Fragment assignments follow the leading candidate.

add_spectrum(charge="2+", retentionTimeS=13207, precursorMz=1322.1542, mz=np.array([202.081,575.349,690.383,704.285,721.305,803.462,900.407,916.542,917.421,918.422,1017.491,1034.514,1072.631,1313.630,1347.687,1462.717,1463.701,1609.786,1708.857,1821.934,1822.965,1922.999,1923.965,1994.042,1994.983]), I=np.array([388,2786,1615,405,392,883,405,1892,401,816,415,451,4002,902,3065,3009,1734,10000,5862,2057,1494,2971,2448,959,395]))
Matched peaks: 575.349 is y5+; 690.383 is y6+; 803.462 is y7+; 916.542 is y8+; 1072.631 is y10+; 1347.687 is y12+; 1462.717 is y13+; 1609.786 is y14+; 1708.857 is y15+; 1821.934 is y16+; 1922.999 is y17+; 1994.042 is y18+; 202.081 is b2+; 721.305 is b7+; 1034.514 is b10+; 704.285 is b7-NH3+; 917.421 is b9-H2O+; 918.422 is b9-NH3+; 1017.491 is b10-NH3+; 1313.630 is prec-NH3++
Best match: SNLGDYATLVFDC(cam)DGVLLDSNKVK
Assignment confidence: 99%
Modifications: carbamidomethylation on C13; Molecular formula: C115H183N29O40S; Monoisotopic mass: 2642.2898 Da; Intensity explained: 87%; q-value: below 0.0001; Source protein: phosphoglycolate phosphatase (PP_1789, Q88LY7); Position in protein: 6-29; Precursor neutral mass: 2642.294 Da; Order taken from the database: S1-N2, L3-Y6, C13-D14, G15-V16, S20-K24

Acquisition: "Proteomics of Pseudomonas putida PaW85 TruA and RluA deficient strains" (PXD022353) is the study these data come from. Origin (species): Pseudomonas putida KT2440. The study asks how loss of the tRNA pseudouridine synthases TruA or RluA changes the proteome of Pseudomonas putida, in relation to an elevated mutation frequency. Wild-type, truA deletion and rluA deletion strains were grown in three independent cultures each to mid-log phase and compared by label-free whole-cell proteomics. Recorded for this sample: strain: PaW85 (KT2440 isogenic); material: whole cells; genotype: rluA deletion; medium: M9 glucose + casamino acids; time: mid-log phase. Enzyme used for proteolysis: trypsin. The mass spectrometer was LTQ Orbitrap XL.